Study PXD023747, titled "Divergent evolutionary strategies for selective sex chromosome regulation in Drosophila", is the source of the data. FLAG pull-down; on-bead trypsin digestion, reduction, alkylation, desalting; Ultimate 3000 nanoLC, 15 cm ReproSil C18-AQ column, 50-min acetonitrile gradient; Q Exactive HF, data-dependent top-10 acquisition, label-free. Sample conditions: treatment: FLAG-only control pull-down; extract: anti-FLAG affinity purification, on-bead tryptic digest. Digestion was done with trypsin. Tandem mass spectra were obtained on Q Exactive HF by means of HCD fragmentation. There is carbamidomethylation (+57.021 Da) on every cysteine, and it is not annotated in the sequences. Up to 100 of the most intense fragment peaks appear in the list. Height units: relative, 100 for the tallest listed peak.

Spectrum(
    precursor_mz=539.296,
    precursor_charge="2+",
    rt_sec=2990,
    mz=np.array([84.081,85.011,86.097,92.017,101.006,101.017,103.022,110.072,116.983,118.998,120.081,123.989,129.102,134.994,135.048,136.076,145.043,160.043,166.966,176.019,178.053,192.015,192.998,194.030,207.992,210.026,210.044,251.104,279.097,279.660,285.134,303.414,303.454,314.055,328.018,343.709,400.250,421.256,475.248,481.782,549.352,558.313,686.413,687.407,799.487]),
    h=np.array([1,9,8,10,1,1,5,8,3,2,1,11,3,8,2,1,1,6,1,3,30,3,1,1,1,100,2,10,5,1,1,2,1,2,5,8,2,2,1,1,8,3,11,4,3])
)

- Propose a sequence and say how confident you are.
  - DYLHFVRK: very high

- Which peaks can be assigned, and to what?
  immonium K-NH3	84.081
immonium L/I	86.097
immonium H	110.072
immonium F	120.081
y1-H2O	129.102
immonium Y	136.076
a2	251.104
b2	279.097
y5(2+)	343.709
y6(2+)	400.250
y7(2+)	481.782
y4	549.352
y5	686.413
y6	799.487